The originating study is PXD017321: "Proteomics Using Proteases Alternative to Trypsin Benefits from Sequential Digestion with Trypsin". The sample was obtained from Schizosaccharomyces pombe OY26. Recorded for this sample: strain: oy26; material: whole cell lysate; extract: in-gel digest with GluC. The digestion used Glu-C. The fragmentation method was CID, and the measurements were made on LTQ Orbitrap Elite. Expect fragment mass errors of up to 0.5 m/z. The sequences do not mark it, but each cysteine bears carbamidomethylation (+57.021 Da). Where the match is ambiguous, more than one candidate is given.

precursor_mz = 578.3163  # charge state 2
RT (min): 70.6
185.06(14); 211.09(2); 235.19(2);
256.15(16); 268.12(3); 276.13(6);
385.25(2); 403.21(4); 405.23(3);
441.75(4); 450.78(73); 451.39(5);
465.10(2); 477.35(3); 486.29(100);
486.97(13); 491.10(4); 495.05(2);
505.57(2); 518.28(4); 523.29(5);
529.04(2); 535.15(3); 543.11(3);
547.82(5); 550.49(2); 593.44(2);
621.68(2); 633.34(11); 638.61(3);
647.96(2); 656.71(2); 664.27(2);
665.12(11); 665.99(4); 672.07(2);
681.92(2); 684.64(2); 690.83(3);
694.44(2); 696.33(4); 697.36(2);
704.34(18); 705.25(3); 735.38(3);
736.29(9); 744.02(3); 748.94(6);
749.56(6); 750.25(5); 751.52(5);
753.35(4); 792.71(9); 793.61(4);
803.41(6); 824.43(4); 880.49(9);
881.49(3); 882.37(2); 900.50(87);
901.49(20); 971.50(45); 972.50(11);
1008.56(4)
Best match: AIAPVADIEKE
Match probability: 99%
Modifications: none
Precursor error: -0.2 ppm
Share of listed intensity explained: 73%
Backbone bonds with an ion: 9 of 10
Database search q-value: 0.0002
Protein match: Deubiquitination-protection protein dph1 (dph1, Q10169)
Neutral mass: 1154.618 Da
Matched peaks:
b2	185.06
b3	256.15
y2	276.13
y3	405.23
y8 2+	450.78
y9 2+	486.29
y4	518.28
b6	523.29
y5	633.34
y6	704.34
y6 M+1	705.25
b8	751.52
y7	803.41
b9	880.49
b9 M+1	881.49
y8	900.50
y8 M+1	901.49
y9	971.50
y9 M+1	972.50
b10	1008.56